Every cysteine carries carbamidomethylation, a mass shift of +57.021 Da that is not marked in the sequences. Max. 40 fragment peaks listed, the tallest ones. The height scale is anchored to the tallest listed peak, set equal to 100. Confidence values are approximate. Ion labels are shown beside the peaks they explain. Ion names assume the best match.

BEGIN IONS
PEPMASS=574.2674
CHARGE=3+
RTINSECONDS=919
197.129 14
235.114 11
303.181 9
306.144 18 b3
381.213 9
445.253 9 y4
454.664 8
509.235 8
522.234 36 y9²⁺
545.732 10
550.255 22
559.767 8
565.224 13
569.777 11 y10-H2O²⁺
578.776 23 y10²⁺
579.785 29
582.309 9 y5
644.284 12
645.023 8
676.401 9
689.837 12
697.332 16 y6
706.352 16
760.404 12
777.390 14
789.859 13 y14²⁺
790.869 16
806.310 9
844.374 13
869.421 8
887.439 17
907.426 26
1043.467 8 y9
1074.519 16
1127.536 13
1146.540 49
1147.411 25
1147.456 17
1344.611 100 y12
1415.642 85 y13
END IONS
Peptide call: AAYAGMISQMDHNVGR
Match probability: 99%
PTMs: none | Error: -1.0 ppm | Intensity explained: 43% | Bond coverage: 8 of 15 | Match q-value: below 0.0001 | From protein: Sulfatase (Amuc_0491, B2UNV9) | Organism: Akkermansia muciniphila | Neutral mass: 1719.780 Da | Residues whose order the peaks leave open: G5-M6, S8-M10, N13-R16

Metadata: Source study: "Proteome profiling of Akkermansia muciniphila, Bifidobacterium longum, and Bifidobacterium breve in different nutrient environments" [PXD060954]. The sample material stems from Akkermansia muciniphila ATCC BAA-835. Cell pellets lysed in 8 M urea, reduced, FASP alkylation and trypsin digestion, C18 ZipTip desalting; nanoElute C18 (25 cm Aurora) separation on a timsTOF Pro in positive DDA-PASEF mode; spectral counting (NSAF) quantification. Recorded for this sample: strain: ATCC BAA-835; treatment: monoculture; medium: BHI base medium; material: cell pellet; time: 24 h. enzyme=trypsin. The instrument used was timsTOF Pro.